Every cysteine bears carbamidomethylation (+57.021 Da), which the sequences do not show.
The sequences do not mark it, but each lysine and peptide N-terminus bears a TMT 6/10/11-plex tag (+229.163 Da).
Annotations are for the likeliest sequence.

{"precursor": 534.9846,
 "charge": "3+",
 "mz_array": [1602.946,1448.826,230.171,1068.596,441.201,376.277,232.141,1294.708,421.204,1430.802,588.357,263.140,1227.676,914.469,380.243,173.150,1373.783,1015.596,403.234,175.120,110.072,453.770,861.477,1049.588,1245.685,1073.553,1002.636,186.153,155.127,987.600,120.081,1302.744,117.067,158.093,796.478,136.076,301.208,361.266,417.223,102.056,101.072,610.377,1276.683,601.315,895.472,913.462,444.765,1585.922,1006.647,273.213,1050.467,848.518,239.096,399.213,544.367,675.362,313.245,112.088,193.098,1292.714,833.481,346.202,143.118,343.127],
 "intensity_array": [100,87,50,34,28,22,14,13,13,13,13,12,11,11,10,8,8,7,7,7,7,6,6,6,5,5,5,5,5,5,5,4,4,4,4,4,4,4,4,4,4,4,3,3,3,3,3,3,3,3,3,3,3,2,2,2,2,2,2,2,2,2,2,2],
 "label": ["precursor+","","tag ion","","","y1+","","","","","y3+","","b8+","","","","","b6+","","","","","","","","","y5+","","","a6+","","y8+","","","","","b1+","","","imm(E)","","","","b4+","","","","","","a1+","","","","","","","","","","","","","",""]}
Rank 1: AGNEGKPDK (35%)
Measured neutral mass: 1601.932 Da

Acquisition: The sample under study is from Cupriavidus necator H16. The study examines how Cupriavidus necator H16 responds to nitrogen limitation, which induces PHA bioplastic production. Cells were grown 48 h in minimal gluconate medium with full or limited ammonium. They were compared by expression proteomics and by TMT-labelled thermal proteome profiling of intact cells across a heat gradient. Cells lysed in urea or heated over a 30–100 °C gradient then lysed; tryptic digestion, TMT-10plex labelling for thermal profiling; nano-LC C18, 300 min gradient; Q Exactive positive mode, top-12 DDA HCD; MaxQuant search. Sample details: strain: H16; material: cells. Cleaved with trypsin. Tandem mass spectra were obtained on Q Exactive. Fragment peaks have been charge-reduced to 1+ wherever their charge could be determined.